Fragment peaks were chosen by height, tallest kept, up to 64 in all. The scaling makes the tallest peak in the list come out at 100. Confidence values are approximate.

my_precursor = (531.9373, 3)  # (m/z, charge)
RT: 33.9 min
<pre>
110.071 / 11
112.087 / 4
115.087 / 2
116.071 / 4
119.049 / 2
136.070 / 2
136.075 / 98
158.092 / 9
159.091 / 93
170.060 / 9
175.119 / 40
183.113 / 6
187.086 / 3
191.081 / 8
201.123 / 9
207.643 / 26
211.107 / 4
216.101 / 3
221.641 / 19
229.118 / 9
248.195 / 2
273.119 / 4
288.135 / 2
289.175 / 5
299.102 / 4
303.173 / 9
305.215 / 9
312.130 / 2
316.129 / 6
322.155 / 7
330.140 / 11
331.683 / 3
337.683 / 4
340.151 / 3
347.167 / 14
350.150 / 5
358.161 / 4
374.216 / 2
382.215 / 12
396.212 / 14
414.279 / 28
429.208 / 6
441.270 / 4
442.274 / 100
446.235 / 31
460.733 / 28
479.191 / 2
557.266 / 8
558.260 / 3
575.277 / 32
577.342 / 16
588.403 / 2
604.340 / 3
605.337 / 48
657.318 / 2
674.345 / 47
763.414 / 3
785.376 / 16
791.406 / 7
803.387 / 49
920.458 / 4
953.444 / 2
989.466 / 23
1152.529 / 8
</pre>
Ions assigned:
- b1, 442.274
- immonium Y, 136.075
- immonium W, 159.091
- y7, 803.387
- b2, 605.337
- y6, 674.345
- y1, 175.119
- y5, 575.277
- y4, 446.235
- a1, 414.279
- b4++, 460.733
- y8, 989.466
- b1++, 221.641
- y7-H2O, 785.376
- a2, 577.342
- b3++, 396.212
- y3, 347.167
- immonium H, 110.071
- y3-NH3, 330.140
- int(EV-CO), 201.123
- b2++, 303.173
- y1-NH3, 158.092
- tag ion, 305.215
- int(EV), 229.118
- y5-H2O, 557.266
- y9, 1152.529
- b3, 791.406
- int(YW-CO), 322.155
- y4-NH3, 429.208
- int(WE), 316.129
- int(YW), 350.150
- int(EVE), 358.161
- b4, 920.458
- immonium R-NH3, 112.087
- y2-NH3, 273.119
- int(EV-H2O), 211.107
- a3, 763.414
- int(EVE-H2O), 340.151
- int(YWE), 479.191
- int(WE-CO), 288.135
- y6-NH3, 657.318
Ranked matches:
#1 [+304.2071]-HYWEVEVGDR [0.99]
Monoisotopic mass: 1592.7908 Da
Explained intensity: 88%
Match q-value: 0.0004
Precursor neutral mass: 1592.790 Da
Order taken from the database: G8-D9

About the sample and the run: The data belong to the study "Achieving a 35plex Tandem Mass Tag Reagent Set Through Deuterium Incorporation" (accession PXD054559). Source species: Homo sapiens. Cleaved with trypsin. Which fragmentation method? HCD.